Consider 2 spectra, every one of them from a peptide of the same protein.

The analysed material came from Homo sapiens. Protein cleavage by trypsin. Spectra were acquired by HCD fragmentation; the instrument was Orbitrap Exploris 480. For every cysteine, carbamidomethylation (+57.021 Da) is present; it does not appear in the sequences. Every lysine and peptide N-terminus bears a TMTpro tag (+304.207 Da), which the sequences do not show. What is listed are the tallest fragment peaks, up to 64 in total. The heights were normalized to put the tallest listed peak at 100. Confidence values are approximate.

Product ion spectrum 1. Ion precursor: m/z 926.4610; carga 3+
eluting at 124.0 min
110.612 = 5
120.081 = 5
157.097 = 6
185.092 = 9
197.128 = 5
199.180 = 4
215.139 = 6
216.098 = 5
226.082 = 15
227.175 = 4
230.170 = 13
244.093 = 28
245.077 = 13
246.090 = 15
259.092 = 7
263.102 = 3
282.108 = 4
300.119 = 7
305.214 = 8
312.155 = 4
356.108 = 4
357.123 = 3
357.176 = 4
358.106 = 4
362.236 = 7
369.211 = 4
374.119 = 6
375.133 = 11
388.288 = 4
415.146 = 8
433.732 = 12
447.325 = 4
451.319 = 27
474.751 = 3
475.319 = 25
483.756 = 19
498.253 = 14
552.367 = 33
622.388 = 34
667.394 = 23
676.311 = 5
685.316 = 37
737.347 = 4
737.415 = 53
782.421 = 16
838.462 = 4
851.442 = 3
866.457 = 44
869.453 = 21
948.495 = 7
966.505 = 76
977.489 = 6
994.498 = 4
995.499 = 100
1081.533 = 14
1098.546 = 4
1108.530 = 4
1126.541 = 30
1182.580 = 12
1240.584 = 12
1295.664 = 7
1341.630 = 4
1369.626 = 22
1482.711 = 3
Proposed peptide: GLFDEEMNEILTDPSDDTK
Estimated probability: 99%
Peaks accounted for: 120.081 (imm(F)), 157.097 (int PS-CO), 185.092 (int PS), 197.128 (int LT-H2O), 199.180 (int IL-CO), 215.139 (int LT), 216.098 (int NE-CO), 226.082 (int NE-H2O), 227.175 (int IL), 244.093 (int NE), 245.077 (int DE), 246.090 (int MN), 259.092 (int EE), 263.102 (int FD), 282.108 (int DPS-H2O), 300.119 (int DPS), 305.214 (intact tag), 356.108 (int DEE-H2O), 357.123 (int EMN-H2O), 357.176 (int NEI), 362.236 (b1), 374.119 (int DEE), 375.133 (int EMN), 415.146 (int DPSD), 447.325 (a2), 451.319 (y1), 474.751 (y6-H2O^2), 475.319 (b2), 483.756 (y6^2), 552.367 (y2), 622.388 (b3), 667.394 (y3), 737.415 (b4), 782.421 (y4), 838.462 (a5), 851.442 (y5-H2O), 866.457 (b5), 869.453 (y5), 948.495 (y6-H2O), 966.505 (y6), 977.489 (b6-H2O), 995.499 (b6), 1081.533 (y7), 1098.546 (a7), 1108.530 (b7-H2O), 1126.541 (b7), 1182.580 (y8), 1240.584 (b8), 1295.664 (y9), 1341.630 (a9), 1369.626 (b9), 1482.711 (b10)

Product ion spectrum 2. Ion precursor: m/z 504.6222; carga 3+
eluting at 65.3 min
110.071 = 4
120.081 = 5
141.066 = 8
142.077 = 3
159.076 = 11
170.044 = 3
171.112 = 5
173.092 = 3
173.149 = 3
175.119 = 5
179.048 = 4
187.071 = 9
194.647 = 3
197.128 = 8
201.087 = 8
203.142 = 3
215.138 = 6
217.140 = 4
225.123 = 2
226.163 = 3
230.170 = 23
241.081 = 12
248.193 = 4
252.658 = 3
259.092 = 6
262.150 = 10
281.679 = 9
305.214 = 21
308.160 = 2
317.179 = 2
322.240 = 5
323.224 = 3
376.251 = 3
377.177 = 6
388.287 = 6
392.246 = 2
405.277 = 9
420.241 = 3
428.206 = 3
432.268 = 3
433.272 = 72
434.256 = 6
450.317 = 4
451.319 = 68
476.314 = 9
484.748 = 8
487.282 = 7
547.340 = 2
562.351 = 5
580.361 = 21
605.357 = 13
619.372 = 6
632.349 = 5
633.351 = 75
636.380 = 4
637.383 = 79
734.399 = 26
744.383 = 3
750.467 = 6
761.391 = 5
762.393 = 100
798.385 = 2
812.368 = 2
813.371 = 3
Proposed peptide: QAEEIGEK
Estimated probability: 99%
Peaks accounted for: 159.076 (int GE-CO), 171.112 (int IG), 173.092 (int AE-CO), 187.071 (int GE), 201.087 (int AE), 226.163 (y1^2), 241.081 (int EE-H2O), 259.092 (int EE), 281.679 (y2-H2O^2), 305.214 (intact tag), 405.277 (a1), 433.272 (b1), 451.319 (y1), 476.314 (a2), 487.282 (b2-NH3), 562.351 (y2-H2O), 580.361 (y2), 605.357 (a3), 619.372 (y3-H2O), 633.351 (b3), 637.383 (y3), 734.399 (a4), 744.383 (b4-H2O), 750.467 (y4), 762.393 (b4)

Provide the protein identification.
Plectin (PLEC, Q15149).